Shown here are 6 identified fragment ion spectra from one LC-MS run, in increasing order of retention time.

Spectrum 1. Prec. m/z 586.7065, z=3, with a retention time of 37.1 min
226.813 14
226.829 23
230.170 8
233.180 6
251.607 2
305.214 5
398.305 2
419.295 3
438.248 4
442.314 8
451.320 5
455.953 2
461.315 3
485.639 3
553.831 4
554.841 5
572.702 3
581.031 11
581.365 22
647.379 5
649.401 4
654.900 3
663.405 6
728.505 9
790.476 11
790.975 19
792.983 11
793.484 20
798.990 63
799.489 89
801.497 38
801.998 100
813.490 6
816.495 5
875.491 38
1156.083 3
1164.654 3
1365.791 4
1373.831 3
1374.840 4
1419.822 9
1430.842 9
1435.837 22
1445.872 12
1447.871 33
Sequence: [TMTpro]-RGEIDK[TMTpro]K[TMTpro] - probable, 90%
Explained intensity: 16%
Residues whose order the peaks leave open: G2-E3, I4-D5
Peak annotations:
ion	m/z
cleaved tag	305.214
b5²⁺	438.248
y2²⁺	442.314
y1	451.320
b1	461.315
precursor-NH3³⁺	581.031
precursor-NH3³⁺ iso1	581.365
b3	647.379
y6²⁺	649.401
b5	875.491

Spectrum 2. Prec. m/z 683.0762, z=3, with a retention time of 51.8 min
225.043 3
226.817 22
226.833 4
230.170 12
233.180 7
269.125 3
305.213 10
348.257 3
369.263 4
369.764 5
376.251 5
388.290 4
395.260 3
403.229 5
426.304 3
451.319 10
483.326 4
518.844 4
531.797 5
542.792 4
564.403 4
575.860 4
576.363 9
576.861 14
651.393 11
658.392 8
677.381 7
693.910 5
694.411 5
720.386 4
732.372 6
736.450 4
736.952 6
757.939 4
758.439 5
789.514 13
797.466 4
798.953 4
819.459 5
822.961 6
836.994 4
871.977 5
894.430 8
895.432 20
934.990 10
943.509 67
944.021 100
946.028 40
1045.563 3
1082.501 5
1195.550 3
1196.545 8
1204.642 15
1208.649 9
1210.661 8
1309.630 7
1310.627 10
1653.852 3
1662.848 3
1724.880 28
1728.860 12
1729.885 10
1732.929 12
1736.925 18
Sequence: [TMTpro]-AAESGVSRPVPQLK[TMTpro] - probable, 90%
Explained intensity: 12%
Residues whose order the peaks leave open: A2-E3, S4-G5, S7-R8, P9-V10, P11-Q12
Peak annotations:
ion	m/z
cleaved tag	305.213
a1	348.257
b1	376.251
y4²⁺	395.260
y1	451.319
b8²⁺	531.797
y2	564.403
b5	720.386
y11²⁺	736.450
y11²⁺ iso1	736.952
y4	789.514
b13²⁺	798.953
b6	819.459
b8-NH3	1045.563

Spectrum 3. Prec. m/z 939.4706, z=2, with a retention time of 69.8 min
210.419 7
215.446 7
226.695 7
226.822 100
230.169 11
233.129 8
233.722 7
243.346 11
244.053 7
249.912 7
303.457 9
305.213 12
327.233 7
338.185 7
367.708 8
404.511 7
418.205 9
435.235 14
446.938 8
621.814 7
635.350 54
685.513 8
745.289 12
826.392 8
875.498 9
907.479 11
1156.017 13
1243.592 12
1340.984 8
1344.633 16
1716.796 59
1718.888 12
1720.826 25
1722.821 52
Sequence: [TMTpro]-TQGTTGMFDSLPYR - probable, 90%
Explained intensity: 22%
Residues whose order the peaks leave open: T1-Q2, G3-D9, S10-L11, Y13-R14
Peak annotations:
ion	m/z
cleaved tag	305.213
y2	338.185
y3-NH3	418.205
y3	435.235
y5	635.350
b9	1243.592
y12	1344.633

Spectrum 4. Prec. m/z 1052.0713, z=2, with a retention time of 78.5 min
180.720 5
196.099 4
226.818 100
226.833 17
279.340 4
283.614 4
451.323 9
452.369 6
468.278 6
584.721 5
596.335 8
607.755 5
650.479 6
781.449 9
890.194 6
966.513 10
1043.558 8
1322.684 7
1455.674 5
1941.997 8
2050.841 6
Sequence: [TMTpro]-YQQLENLESGWK[TMTpro] - probable, 90%
Explained intensity: 24%
Residues whose order the peaks leave open: Q3-E5, N6-E8, S9-W11
Peak annotations:
ion	m/z
y1	451.323
b1	468.278
b2	596.335
y4	781.449
b5	966.513
precursor-NH3²⁺	1043.558
b8	1322.684

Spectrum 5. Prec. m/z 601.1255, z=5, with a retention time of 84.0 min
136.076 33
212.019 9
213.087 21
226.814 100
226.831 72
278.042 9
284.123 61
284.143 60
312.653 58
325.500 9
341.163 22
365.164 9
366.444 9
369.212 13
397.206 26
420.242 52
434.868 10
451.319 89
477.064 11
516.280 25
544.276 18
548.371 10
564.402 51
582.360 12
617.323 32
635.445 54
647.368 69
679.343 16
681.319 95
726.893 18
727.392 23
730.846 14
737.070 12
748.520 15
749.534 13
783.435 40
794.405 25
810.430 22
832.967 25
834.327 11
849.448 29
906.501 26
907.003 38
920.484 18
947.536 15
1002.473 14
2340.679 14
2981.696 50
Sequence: [TMTpro]-DM[Oxidation]GGLPDALFVIDADHEHIAIK[TMTpro] - secure, 99%
Explained intensity: 47%
Residues whose order the peaks leave open: M2-G4, P6-L9, D13-H18
Peak annotations:
ion	m/z
int. PDA	284.123
int. LPDA	397.206
b1	420.242
y1	451.319
int. PDALF	544.276
y2	564.402
b4-CH4SO	617.323
y3	635.445
b4	681.319
y10²⁺	726.893
y10²⁺ iso1	727.392
y4	748.520
y11²⁺	783.435
b5	794.405
y12²⁺	832.967
y13²⁺	906.501
y13²⁺ iso1	907.003

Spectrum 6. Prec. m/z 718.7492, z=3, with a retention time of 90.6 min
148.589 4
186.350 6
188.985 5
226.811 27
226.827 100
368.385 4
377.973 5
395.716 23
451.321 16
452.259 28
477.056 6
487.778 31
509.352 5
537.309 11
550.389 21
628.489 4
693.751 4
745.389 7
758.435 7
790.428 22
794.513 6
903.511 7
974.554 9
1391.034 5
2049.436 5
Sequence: [TMTpro]-DVAEALAVSEAMIVK[TMTpro] - probable, 90%
Explained intensity: 22%
Residues whose order the peaks leave open: D1-A5, V8-A11, M12-I13
Peak annotations:
ion	m/z
y1	451.321
y2	550.389
b5	790.428
y4	794.513
b6	903.511
b7	974.554

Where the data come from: Digestion: trypsin. Mass spectrometer used: Orbitrap Fusion Lumos.